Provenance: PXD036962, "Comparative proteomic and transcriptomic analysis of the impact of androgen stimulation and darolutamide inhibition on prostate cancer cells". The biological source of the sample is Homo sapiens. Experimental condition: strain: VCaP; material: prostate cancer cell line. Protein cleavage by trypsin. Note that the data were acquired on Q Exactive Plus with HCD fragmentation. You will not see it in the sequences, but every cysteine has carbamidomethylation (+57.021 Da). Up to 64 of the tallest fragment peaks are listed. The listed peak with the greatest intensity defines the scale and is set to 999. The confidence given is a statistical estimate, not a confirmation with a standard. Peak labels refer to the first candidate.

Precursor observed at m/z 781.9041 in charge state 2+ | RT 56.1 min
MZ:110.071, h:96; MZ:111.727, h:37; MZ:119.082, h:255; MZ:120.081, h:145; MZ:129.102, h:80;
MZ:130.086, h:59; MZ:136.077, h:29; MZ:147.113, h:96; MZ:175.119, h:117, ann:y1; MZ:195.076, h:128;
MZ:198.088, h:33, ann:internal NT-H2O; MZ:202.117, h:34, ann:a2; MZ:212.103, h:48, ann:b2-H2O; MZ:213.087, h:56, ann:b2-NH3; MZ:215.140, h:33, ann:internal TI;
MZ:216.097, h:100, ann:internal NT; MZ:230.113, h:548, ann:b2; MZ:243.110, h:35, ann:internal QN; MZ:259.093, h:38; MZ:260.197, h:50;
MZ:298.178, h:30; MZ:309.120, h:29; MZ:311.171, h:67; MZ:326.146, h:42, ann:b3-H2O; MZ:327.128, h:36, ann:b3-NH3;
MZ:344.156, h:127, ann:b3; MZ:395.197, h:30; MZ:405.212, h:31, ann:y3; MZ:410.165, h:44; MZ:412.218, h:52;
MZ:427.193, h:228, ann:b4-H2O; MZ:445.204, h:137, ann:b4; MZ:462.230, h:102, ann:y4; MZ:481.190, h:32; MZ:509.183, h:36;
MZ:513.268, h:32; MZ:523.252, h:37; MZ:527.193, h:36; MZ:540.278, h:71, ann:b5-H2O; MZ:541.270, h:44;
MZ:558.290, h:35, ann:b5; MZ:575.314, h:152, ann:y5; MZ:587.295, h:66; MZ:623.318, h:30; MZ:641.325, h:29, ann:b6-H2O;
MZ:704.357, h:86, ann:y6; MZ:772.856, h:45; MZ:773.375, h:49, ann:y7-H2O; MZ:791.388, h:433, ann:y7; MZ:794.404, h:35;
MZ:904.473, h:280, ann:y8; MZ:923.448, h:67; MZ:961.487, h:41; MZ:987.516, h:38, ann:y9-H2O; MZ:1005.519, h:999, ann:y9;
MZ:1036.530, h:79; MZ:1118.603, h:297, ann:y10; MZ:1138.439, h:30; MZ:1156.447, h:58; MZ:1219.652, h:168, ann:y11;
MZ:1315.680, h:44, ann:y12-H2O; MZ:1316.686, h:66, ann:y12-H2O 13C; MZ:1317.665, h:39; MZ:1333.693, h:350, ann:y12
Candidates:
  TQNTITISELGTER, confident
Elemental formula: C64H111N19O26
Mass error: -0.7 ppm
Share of listed intensity explained: 71%
Backbone bonds with an ion: 11 of 13
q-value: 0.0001
Protein match: Phospholipid-transporting ATPase IC (ATP8B1, O43520)
Protein positions: 573-586
Measured neutral mass: 1561.794 Da
Likely also present: EEMHLEDSANFIK (2+, m/z 781.86): y1 147.113, b2 259.093, y2 260.197, b4 527.193, y7 794.404, y8 923.448, y9 1036.530